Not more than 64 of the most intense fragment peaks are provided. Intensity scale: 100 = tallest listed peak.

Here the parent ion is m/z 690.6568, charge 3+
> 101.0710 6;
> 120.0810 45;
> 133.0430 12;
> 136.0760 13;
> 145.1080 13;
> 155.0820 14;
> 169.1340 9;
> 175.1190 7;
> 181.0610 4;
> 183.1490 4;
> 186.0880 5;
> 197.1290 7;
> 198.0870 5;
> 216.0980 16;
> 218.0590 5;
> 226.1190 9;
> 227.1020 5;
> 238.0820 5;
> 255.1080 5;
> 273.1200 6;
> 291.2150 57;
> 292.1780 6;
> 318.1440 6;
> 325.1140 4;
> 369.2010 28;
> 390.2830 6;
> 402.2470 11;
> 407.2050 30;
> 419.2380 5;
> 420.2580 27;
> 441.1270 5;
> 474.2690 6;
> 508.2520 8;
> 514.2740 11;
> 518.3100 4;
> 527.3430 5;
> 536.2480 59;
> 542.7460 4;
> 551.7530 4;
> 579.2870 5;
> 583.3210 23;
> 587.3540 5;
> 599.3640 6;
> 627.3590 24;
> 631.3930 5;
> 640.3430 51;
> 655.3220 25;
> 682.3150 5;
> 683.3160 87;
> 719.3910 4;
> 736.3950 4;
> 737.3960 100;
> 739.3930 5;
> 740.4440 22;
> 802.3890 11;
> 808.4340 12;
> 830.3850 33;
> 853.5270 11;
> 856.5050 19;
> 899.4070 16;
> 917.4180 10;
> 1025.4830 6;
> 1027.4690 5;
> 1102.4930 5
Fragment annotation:
291.2150 y_1+ +K(itraq4)
420.2580 y_2+ +E
583.3210 y_3+ +Y
640.3430 y_4+ +G
737.3960 y_5+ +P
369.2010 y_5++
808.4340 y_6+ +A
1025.4830 y_8+ +GC(cam)
292.1780 b_1+ +(itraq4)-F
407.2050 b_2+ +D
536.2480 b_3+ +E
683.3160 b_4+ +F
830.3850 b_5+ +F
917.4180 b_6+ +S
1102.4930 b_8+ +QG
402.2470 y_2-H2O+
719.3910 y_5-H2O+
899.4070 b_6-H2O+
1027.4690 b_7-H2O+
508.2520 a_3+
655.3220 a_4+
802.3890 a_5+
155.0820 internal PG
186.0880 internal QG
198.0870 internal SQ-H2O
216.0980 internal SQ
218.0590 internal GC(cam)
226.1190 internal APG
255.1080 internal SQG-H2O
273.1200 internal SQG
318.1440 internal PGY
101.0710 imm(Q)
120.0810 imm(F)
133.0430 imm(C(cam))
136.0760 imm(Y)
145.1080 tag ion
Suggested sequence: (itraq4)-FDEFFSQGC(cam)APGYEK(itraq4)
P(correct): 0.99
Modifications: an iTRAQ 4-plex tag on the N-terminus, carbamidomethylation on C9 and an iTRAQ 4-plex tag on K15; Formula: C89[13C]6H132N20[15N]2O28S; Precursor mass error: +2.0 ppm; Explained intensity: 79%; Bond coverage: 14 of 14; Measured neutral mass: 2068.949 Da; Residues the ladder does not order: none

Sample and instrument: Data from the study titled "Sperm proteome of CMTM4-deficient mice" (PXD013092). Derived from Mus musculus. Pooled sperm proteins reduced with DTT, alkylated with iodoacetamide, trypsin digested overnight, iTRAQ labelled; analysed on a Q Exactive. Experimental condition: material: sperm; itraq mix: Cmtm4 knockout and wild type. enzyme=trypsin. MS/MS acquired on Q Exactive.